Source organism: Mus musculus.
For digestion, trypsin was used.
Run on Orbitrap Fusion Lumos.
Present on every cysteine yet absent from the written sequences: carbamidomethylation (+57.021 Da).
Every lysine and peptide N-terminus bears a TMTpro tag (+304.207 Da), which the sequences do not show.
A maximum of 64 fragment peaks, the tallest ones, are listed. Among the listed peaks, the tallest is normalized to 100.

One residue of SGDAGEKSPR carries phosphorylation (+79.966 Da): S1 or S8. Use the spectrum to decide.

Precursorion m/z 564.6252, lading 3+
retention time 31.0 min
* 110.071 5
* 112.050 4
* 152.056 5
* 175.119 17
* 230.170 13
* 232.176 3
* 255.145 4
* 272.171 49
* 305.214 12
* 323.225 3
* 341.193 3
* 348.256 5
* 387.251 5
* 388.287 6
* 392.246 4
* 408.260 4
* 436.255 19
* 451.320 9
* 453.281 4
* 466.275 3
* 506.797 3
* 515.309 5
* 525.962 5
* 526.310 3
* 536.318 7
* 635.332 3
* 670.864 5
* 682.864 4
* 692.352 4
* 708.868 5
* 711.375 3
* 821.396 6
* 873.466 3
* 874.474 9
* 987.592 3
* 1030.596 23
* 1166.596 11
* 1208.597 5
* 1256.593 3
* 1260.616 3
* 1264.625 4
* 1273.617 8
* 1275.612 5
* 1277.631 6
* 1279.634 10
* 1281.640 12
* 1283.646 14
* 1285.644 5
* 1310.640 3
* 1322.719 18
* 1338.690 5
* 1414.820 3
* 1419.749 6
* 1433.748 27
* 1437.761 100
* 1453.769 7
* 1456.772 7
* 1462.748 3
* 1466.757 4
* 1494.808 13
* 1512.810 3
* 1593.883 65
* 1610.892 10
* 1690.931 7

The fragment evidence, b1 at 392.246, b5 at 692.352 and b6 at 821.396, agrees with S8 but not with S1. S8 carries the modification: SGDAGEKS(+79.97)PR.

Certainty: 0.99
Marked peaks:
y1: 175.119
y2-NH3: 255.145
y2: 272.171
tag ion: 305.214
y3-H3PO4: 341.193
y4-H3PO4^2: 387.251
b1: 392.246
b4: 635.332
b5: 692.352
b6: 821.396
y7-H3PO4: 1030.596
b8-H3PO4: 1322.719